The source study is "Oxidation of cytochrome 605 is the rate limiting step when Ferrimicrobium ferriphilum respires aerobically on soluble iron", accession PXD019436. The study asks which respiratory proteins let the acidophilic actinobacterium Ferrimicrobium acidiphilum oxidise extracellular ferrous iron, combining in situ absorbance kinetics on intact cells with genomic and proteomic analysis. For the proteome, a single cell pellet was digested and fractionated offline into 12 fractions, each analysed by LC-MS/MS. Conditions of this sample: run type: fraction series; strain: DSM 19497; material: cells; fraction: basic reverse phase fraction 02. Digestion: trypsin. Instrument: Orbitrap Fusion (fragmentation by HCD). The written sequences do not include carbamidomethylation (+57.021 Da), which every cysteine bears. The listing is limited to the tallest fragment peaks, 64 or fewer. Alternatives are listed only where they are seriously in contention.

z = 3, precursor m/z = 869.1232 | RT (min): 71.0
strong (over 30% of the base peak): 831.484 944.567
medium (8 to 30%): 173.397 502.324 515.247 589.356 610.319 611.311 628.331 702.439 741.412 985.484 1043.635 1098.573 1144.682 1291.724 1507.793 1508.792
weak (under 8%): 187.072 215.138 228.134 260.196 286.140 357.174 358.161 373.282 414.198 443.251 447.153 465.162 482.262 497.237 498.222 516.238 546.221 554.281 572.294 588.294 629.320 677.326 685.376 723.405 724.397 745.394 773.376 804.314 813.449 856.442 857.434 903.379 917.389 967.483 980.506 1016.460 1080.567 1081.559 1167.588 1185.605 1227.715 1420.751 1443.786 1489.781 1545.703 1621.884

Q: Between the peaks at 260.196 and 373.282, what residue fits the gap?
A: Spacing 113.086 -> leucine or isoleucine (L/I), residue mass 113.084.

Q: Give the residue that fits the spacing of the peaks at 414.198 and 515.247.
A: Between the peaks lies a gap of 101.049, matching threonine (T), for which the residue mass is 101.048.

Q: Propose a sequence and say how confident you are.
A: ADVQTLLDQ(deam)ISEM(ox)TVIELSELLK [98%]

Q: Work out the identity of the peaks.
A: 187.072 -> b2 | 215.138 -> int. TL | 228.134 -> int. VQ | 260.196 -> y2 | 286.140 -> b3 | 358.161 -> int. LDQ(deam) | 373.282 -> y3 | 414.198 -> b4 | 443.251 -> int. TLLD | 465.162 -> int. SEM(ox)T | 497.237 -> b5-H2O | 498.222 -> b5-NH3 | 502.324 -> y4 | 515.247 -> b5 | 589.356 -> y5 | 610.319 -> b6-H2O | 628.331 -> b6 | 702.439 -> y6 | 723.405 -> b7-H2O | 741.412 -> b7 | 745.394 -> y13-H2O^2 | 831.484 -> y7 | 856.442 -> b8 | 944.567 -> y8 | 980.506 -> y17-H2O^2 | 985.484 -> b9 | 1043.635 -> y9 | 1080.567 -> b10-H2O | 1098.573 -> b10 | 1144.682 -> y10 | 1167.588 -> b11-H2O | 1185.605 -> b11 | 1227.715 -> y11-CH4SO | 1291.724 -> y11 | 1420.751 -> y12 | 1443.786 -> y13-CH4SO | 1489.781 -> y13-H2O | 1507.793 -> y13 | 1508.792 -> y13 M+1 | 1545.703 -> b14-NH3

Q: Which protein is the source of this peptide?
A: Large ribosomal subunit protein bL12 (rplL, A0A0D8FXJ3), residues 2 to 24.

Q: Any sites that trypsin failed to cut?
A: It has none.

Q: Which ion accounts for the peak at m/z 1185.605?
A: m/z 1185.605 is identified as b11, representing the first 11 residues (ADVQTLLDQIS), charge 1+.